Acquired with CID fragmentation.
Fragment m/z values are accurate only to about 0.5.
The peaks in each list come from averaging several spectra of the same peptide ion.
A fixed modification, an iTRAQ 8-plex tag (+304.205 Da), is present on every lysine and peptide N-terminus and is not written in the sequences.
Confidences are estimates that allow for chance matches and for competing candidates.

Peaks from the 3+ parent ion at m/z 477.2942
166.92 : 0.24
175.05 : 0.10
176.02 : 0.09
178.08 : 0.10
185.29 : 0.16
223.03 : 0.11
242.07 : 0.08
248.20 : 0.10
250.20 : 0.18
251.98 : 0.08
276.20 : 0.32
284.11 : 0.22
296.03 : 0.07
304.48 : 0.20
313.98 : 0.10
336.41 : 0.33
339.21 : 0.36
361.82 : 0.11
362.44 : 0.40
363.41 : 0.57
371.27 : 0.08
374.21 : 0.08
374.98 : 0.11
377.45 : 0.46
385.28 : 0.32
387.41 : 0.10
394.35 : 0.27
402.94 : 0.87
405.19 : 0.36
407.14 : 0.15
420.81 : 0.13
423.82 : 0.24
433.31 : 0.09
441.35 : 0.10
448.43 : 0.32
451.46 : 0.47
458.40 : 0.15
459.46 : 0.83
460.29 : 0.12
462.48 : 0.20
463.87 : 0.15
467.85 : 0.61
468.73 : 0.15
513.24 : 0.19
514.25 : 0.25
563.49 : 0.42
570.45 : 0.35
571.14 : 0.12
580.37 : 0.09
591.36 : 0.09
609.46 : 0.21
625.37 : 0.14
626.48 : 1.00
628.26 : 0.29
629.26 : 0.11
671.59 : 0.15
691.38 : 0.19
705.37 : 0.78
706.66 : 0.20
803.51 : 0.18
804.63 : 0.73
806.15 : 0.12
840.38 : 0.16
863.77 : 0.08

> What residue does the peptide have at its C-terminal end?
Arginine, symbol R.

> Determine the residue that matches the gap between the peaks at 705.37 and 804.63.
Difference 99.26, in line with valine (V) (residue mass 99.07).

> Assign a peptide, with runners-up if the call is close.
ASEIVLQPIR
Chance of being right: 98%

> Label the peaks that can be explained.
175.05 -> y1, 385.28 -> y3, 513.24 -> y4, 626.48 -> y5, 313.98 -> y5^2, 363.41 -> y6^2, 705.37 -> b4, 804.63 -> b5, 402.94 -> b5^2, 459.46 -> b6^2

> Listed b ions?
b4, b5 and b6.

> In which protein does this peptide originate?
3-phosphoshikimate 1-carboxyvinyltransferase, chloroplastic (At2g45300, P05466), residues 78 to 87.

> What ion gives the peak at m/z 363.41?
Peak at m/z 363.41, assigned y6^2: the last 6 residues (VLQPIR), charge 2+.